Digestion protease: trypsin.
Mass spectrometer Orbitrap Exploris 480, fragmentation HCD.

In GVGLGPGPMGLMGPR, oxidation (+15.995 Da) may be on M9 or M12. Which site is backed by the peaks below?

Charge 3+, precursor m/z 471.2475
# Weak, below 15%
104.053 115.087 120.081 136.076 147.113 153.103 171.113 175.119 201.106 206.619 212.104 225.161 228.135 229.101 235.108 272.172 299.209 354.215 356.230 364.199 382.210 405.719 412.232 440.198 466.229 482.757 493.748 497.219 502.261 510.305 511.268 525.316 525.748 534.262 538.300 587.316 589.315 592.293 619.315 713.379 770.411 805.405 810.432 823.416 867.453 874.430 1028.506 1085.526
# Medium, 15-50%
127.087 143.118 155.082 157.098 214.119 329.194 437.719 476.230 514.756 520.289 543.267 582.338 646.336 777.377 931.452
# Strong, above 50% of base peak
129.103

It sits on M12: GVGLGPGPMGLM(+15.99)GPR. M12 accounts for y4 at 476.230, y5 at 589.315 and y6 at 646.336, which M9 cannot do.

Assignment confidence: very strong
Ion assignments: 104.05 [imm M], 127.09 [internal GP-CO], 129.10 [a2], 143.12 [internal GL-CO], 155.08 [internal GP], 157.10 [b2], 171.11 [internal GL], 175.12 [y1], 201.11 [internal PM-CO], 212.10 [internal GPG], 214.12 [b3], 228.14 [internal GLG], 229.10 [internal PM], 272.17 [y2], 329.19 [y3], 405.72 [y8-CH4SO++], 412.23 [y4-CH4SO], 437.72 [y8++], 440.20 [internal PGPMG], 466.23 [y9++], 476.23 [y4], 482.76 [y10-CH4SO++], 510.31 [a7], 511.27 [y11-CH4SO++], 514.76 [y10++], 520.29 [b7-H2O], 525.32 [y5-CH4SO], 538.30 [b7], 543.27 [y11++], 582.34 [y6-CH4SO], 589.32 [y5], 646.34 [y6], 713.38 [y7-CH4SO], 777.38 [y7], 805.41 [b10-H2O], 810.43 [y8-CH4SO], 823.42 [b10], 867.45 [y9-CH4SO], 874.43 [y8], 931.45 [y9], 1028.51 [y10], 1085.53 [y11]